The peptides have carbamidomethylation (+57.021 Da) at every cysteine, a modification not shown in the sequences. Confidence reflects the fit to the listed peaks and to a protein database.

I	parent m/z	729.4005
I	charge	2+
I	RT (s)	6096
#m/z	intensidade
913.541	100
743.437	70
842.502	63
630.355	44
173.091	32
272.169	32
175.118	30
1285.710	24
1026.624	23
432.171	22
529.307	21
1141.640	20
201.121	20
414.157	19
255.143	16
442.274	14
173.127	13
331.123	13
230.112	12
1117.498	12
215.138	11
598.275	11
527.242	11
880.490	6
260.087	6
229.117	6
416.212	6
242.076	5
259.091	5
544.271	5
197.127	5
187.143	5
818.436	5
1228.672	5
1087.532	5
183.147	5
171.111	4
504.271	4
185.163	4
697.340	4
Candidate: TAGSDIAVITSGIPR (0.99)
Mods: none
Calculated mass: 1456.7886 Da
Mass error: -1.4 ppm
Matched intensity: 90%
Bond coverage: 12 of 14
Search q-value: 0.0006
Neutral mass: 1456.786 Da
Order taken from the database: T1-A2, G12-I13
What each peak is:
m/z 171.111: internal-AV
m/z 173.091: b2
m/z 175.118: y1
m/z 187.143: internal-IT-CO
m/z 197.127: internal-IT-H2O
m/z 201.121: internal-DI-CO
m/z 215.138: internal-IT
m/z 229.117: internal-DI
m/z 230.112: b3
m/z 242.076: internal-GSD-H2O
m/z 255.143: y2-NH3
m/z 260.087: internal-GSD
m/z 272.169: y2
m/z 331.123: internal-AGSD
m/z 414.157: b5-H2O
m/z 432.171: b5
m/z 442.274: y4
m/z 527.242: b6-H2O
m/z 529.307: y5
m/z 598.275: b7-H2O
m/z 630.355: y6
m/z 697.340: b8-H2O
m/z 743.437: y7
m/z 842.502: y8
m/z 913.541: y9
m/z 1026.624: y10
m/z 1141.640: y11
m/z 1228.672: y12
m/z 1285.710: y13

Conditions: The protease here was trypsin. Spectra from Q Exactive.